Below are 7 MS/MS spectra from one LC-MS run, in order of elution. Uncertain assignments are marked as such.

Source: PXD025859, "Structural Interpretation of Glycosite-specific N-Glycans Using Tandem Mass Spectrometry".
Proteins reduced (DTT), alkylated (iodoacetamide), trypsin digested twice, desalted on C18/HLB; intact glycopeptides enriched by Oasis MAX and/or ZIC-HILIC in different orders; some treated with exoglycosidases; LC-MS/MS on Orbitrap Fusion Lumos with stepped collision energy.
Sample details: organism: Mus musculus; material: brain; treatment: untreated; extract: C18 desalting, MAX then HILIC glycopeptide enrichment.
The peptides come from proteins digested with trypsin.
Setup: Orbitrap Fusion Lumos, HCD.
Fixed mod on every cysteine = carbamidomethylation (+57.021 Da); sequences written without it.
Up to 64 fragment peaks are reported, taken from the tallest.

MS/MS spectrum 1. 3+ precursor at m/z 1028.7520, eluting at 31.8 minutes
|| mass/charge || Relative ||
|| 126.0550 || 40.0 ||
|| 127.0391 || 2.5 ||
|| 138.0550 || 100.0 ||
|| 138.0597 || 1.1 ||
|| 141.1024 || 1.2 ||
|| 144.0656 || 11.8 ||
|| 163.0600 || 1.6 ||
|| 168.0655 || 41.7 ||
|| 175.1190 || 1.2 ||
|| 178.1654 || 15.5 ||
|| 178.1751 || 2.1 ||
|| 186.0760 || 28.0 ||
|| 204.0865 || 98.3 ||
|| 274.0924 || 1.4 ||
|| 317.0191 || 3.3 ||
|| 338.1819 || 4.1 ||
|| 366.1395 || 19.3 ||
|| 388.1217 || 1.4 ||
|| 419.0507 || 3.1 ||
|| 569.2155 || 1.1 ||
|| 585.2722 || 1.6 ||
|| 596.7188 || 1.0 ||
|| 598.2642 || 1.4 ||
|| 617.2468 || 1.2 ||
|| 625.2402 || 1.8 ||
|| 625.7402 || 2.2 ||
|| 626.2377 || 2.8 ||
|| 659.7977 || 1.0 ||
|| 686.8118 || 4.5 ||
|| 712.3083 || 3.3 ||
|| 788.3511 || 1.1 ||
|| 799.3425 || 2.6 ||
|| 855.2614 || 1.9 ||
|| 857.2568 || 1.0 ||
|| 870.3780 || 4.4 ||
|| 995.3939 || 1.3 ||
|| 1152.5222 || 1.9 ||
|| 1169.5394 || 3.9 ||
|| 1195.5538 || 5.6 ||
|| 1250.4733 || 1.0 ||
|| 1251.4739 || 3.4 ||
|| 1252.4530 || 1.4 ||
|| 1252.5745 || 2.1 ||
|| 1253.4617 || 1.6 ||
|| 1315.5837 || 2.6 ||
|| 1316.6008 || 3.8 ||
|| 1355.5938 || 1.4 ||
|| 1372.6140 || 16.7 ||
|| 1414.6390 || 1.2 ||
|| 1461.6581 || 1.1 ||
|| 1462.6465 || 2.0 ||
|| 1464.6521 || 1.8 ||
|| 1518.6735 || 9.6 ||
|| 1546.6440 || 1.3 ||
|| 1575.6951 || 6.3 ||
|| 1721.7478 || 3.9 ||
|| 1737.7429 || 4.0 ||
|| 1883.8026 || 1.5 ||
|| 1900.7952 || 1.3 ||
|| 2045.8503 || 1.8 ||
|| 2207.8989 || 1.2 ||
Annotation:
175.1190	y1 +R
338.1819	y2 +Y
598.2642	y4 +ME
712.3083	y5 +N
799.3425	y6 +S
870.3780	y7 +A
138.0550	HexNAc fragment oxonium
144.0656	HexNAc fragment oxonium
168.0655	HexNAc-2H2O oxonium
186.0760	HexNAc-H2O oxonium
204.0865	HexNAc oxonium
366.1395	HexHexNAc oxonium
1315.5837	Y1
1461.6581	Y1+Fuc
1518.6735	Y2
Shortlist:
1. KN(HexNAc5Hex5Fuc1)ASNMEYR (prob. 0.90)
Precursor mass error: +2.3 ppm

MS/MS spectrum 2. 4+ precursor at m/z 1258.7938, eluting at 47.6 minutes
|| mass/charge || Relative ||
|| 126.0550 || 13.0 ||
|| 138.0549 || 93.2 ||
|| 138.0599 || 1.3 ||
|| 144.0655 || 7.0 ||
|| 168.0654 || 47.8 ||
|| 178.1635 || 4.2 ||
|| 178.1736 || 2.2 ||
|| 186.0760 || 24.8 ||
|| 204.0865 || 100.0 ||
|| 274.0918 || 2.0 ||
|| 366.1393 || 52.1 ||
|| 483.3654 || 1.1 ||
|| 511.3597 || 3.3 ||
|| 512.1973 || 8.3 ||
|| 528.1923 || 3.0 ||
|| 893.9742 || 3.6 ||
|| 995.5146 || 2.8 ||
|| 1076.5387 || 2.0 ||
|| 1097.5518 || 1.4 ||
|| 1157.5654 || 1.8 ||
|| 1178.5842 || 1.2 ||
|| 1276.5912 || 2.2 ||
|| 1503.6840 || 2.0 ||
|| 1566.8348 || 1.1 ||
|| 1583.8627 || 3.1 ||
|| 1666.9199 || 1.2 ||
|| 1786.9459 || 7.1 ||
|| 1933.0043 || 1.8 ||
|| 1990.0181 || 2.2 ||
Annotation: none
Shortlist: no peptide assigned

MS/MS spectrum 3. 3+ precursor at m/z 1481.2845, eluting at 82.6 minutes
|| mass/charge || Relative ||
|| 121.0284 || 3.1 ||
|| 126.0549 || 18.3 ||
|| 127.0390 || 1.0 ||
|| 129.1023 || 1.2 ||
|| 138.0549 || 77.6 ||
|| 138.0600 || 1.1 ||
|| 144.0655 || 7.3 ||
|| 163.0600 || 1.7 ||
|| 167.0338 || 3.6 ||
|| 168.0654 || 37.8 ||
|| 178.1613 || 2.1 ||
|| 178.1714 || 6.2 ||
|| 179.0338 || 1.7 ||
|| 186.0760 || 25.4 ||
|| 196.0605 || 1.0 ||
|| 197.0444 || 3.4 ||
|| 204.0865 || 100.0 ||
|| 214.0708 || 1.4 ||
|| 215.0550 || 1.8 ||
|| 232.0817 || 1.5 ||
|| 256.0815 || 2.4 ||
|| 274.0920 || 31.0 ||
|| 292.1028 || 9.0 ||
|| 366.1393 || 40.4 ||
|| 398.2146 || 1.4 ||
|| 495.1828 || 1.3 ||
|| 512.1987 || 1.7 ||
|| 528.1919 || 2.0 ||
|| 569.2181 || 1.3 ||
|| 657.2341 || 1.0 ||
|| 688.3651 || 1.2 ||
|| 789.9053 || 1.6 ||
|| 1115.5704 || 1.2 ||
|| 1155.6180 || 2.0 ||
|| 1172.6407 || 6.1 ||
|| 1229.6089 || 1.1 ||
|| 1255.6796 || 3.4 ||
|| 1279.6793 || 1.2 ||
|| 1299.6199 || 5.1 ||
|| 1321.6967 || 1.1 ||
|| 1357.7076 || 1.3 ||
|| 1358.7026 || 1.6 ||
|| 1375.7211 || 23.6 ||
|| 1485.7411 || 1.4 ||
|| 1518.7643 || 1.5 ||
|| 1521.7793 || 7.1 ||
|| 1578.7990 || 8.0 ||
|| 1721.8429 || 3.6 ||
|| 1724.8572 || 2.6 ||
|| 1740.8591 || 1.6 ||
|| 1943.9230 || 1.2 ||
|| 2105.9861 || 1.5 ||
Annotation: none
Shortlist: unassigned

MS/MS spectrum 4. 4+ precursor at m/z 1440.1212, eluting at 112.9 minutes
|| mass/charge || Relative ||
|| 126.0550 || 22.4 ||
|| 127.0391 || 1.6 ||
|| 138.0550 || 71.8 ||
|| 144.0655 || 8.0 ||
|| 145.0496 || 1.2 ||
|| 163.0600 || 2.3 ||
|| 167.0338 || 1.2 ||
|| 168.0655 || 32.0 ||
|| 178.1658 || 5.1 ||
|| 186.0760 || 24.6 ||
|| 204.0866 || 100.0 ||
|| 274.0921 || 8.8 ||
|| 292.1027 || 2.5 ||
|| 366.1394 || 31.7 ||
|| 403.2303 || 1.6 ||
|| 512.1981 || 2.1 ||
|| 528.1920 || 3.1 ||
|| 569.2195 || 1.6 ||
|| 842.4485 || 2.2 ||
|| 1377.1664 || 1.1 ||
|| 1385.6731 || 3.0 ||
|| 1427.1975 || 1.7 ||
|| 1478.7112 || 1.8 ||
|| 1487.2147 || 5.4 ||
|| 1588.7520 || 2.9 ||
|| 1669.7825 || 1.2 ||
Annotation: none
Shortlist: no confident match

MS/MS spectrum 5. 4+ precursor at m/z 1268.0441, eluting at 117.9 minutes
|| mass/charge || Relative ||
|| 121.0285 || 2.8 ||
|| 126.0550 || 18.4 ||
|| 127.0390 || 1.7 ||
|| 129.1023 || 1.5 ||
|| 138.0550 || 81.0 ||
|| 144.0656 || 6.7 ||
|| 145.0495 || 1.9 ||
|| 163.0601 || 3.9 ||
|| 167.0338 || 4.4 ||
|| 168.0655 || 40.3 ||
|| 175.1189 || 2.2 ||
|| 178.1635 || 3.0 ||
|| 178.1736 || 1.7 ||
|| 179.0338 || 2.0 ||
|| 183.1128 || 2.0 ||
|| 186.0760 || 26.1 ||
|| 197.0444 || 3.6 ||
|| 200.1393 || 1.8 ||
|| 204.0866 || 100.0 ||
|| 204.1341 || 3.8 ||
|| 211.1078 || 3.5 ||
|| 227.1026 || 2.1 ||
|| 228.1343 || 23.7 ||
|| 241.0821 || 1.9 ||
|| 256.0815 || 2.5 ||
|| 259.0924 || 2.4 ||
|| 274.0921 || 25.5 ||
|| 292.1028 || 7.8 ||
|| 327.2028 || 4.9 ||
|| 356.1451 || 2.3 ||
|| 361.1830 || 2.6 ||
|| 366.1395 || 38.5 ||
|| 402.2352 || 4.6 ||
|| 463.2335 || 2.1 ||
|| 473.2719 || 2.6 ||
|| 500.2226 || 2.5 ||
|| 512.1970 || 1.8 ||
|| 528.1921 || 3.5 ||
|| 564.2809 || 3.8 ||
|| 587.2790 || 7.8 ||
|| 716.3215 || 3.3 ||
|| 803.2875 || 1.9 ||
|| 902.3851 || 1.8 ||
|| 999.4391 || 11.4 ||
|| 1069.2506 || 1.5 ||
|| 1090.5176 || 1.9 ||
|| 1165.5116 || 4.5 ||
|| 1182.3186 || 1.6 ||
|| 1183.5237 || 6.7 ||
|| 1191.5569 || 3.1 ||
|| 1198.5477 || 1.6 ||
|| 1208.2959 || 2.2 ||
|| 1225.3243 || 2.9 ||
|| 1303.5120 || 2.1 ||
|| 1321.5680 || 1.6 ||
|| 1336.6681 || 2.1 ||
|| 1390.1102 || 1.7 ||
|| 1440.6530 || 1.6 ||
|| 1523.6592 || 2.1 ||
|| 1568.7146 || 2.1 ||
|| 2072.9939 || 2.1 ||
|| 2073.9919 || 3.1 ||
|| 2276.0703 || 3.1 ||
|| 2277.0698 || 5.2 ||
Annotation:
204.1341	y2 +GK
463.2335	y4 +CV
564.2809	y5 +T
327.2028	b3 +VIN
129.1023	y1-H2O
138.0550	HexNAc fragment oxonium
144.0656	HexNAc fragment oxonium
168.0655	HexNAc-2H2O oxonium
186.0760	HexNAc-H2O oxonium
204.0866	HexNAc oxonium
366.1395	HexHexNAc oxonium
512.1970	HexHexNAcFuc oxonium
528.1921	Hex2HexNAc oxonium
2072.9939	Y0
2276.0703	Y1
200.1393	int. IN-CO
228.1343	int. IN
2073.9919	Y0 iso1
2277.0698	Y1 iso1
Shortlist:
1. VINFYAGANQSMNVTCVGK, glycosylated (about 2994 Da of glycan, composition uncertain), taking the precursor as the M+2 isotope peak (prob. 0.90)

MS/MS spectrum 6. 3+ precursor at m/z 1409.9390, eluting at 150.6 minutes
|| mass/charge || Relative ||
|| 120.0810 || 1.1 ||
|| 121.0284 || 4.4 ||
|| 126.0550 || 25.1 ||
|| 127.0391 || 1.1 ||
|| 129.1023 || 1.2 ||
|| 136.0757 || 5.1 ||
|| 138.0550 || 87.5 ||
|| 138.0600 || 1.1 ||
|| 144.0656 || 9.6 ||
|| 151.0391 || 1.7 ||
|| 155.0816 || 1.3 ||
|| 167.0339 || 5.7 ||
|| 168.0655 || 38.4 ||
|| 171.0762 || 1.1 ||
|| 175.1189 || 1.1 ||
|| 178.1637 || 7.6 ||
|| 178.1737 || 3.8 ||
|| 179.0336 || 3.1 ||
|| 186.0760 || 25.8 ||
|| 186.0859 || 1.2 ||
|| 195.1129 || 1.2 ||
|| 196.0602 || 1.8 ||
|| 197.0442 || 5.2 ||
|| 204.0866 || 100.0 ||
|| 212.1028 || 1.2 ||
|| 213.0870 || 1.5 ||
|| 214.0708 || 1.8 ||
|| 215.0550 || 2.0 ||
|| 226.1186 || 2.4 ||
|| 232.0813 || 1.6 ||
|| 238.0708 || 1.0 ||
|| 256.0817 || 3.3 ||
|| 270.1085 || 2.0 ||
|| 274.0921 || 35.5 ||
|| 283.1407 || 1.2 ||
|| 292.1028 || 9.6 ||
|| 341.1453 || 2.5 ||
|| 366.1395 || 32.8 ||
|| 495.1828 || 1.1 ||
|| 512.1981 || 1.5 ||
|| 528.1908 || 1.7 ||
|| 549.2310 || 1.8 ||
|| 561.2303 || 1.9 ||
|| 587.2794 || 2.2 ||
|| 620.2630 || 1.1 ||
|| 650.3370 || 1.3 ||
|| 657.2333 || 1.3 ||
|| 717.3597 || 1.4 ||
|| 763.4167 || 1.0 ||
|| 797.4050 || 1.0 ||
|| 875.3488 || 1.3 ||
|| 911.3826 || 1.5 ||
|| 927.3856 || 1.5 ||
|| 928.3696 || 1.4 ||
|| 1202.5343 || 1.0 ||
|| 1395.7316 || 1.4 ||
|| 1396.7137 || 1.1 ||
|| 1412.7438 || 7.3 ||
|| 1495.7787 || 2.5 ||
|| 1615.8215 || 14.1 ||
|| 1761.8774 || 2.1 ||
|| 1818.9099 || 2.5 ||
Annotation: none
Shortlist: unidentified

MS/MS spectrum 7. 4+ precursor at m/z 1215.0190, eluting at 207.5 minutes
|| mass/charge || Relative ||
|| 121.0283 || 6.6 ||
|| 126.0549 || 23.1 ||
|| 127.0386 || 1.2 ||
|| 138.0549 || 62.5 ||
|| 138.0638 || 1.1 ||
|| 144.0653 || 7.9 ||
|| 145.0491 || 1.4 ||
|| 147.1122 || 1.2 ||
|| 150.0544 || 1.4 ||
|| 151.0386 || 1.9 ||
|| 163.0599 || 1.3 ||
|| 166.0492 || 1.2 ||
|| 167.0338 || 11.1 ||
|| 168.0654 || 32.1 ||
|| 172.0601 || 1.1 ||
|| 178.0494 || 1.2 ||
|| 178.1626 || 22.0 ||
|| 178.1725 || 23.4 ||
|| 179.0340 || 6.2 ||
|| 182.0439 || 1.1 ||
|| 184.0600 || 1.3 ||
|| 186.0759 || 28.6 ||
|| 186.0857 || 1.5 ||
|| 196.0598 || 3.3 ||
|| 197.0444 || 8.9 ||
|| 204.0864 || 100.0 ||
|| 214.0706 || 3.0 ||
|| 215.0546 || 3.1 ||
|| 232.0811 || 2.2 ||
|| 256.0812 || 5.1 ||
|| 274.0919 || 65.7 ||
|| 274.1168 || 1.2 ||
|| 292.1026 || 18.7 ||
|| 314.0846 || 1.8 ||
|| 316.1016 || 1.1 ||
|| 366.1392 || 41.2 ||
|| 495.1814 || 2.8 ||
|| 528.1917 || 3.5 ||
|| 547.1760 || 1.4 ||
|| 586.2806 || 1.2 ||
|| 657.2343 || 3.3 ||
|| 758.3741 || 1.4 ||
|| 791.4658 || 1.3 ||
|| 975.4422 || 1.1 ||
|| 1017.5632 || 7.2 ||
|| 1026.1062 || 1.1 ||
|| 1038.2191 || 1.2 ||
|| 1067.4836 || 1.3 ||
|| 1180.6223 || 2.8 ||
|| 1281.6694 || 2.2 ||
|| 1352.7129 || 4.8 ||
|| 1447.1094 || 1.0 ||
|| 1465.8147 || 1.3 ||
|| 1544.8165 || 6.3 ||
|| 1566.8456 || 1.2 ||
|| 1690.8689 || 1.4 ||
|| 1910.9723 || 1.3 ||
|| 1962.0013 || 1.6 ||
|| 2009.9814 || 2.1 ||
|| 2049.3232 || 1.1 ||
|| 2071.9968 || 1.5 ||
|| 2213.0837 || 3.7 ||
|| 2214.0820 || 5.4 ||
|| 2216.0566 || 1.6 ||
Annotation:
147.1122	y1 +K
791.4658	y7
1017.5632	y9 +PE
1180.6223	y10 +Y
1281.6694	y11 +T
1352.7129	y12 +A
1465.8147	y13 +I
1566.8456	y14 +T
975.4422	b9-H2O
138.0549	HexNAc fragment oxonium
144.0653	HexNAc fragment oxonium
168.0654	HexNAc-2H2O oxonium
186.0759	HexNAc-H2O oxonium
204.0864	HexNAc oxonium
274.0919	NeuAc-H2O oxonium
292.1026	NeuAc oxonium
366.1392	HexHexNAc oxonium
528.1917	Hex2HexNAc oxonium
657.2343	HexHexNAcNeuAc oxonium
2009.9814	Y0
2213.0837	Y1
186.0857	int. NA
2214.0820	Y1 iso1
Shortlist:
1. EEN(HexNAc7Hex7NeuAc1)ATIATYPEFGVLDLK (prob. 0.90)
Precursor mass error: +5.5 ppm
Protein match: Sodium/potassium-transporting ATPase subunit beta-3 (Atp1b3, P97370)
Protein positions: 195-212
Taxon: Mus musculus